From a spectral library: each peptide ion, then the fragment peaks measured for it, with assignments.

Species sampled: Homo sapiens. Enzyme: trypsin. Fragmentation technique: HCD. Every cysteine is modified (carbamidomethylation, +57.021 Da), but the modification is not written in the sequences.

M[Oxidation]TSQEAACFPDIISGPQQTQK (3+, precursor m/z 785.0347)
(101.071, 1565) <immonium Q>
(120.081, 10000) <immonium F>
(129.102, 3501) <y1-H2O>
(130.086, 1129) <y1-NH3>
(133.043, 1829) <immonium C(cam)>
(136.076, 4488)
(147.113, 2605) <y1>
(173.129, 1625) <internal-IS-CO>
(175.119, 2081)
(201.123, 1629) <internal-IS>
(213.087, 7719) <internal-PD>
(226.119, 1508) <internal-PQ>
(248.139, 1128)
(249.091, 1638) <b2>
(276.135, 1123)
(298.176, 2020)
(326.171, 3291) <internal-PDI>
(347.172, 1528)
(360.156, 1600) <internal-FPD>
(365.197, 1411) <y6^2>
(376.220, 1500) <y3>
(497.282, 1094)
(593.220, 1246) <b5>
(656.351, 1234) <y12^2>
(664.259, 1175) <b6>
(729.389, 3011) <y6>
(735.294, 1561) <b7>
(768.433, 1266)
(777.872, 2515)
(787.417, 3095)
(820.435, 1682)
(873.442, 9147) <y8>
(895.325, 1472) <b8>
(935.458, 3409)
(986.524, 3676) <y9>
(1042.397, 1628) <b9>
(1063.518, 1699)
(1226.590, 1100)
(1297.616, 1591)
(1311.695, 1455) <y12>
Posterior probability: 0.99

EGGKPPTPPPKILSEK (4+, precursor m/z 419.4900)
(110.072, 2465)
(120.081, 1436)
(126.055, 1449)
(129.103, 10000) <y1-H2O>
(130.087, 2520) <y1-NH3>
(136.076, 1250)
(147.113, 3618) <y1>
(149.024, 2688)
(157.134, 1473)
(167.118, 1040) <internal-PP-CO>
(175.119, 2922)
(183.077, 1153)
(186.124, 3455) <internal-GK>
(195.113, 1628) <internal-PP>
(226.155, 1910) <internal-KP>
(243.132, 1107)
(250.155, 2360)
(256.651, 1671)
(258.145, 1135) <y2-H2O>
(276.168, 1670)
(302.167, 5200)
(323.207, 1469) <internal-KPP>
(350.692, 4238)
(354.178, 2371) <b4-H2O>
(363.188, 2314) <y3>
(375.238, 2798)
(407.755, 1976) <y7^2>
(433.220, 1238)
(451.230, 6235) <b5-H2O>
(456.283, 6665) <y8^2>
(476.272, 2369) <y4>
(504.809, 2722) <y9^2>
(512.296, 2407)
(548.283, 1611) <b6-H2O>
(589.354, 1921) <y5>
(631.318, 1324)
(641.334, 1682)
(717.449, 1085) <y6>
(814.502, 3425) <y7>
(911.561, 1476) <y8>
Posterior probability: 0.99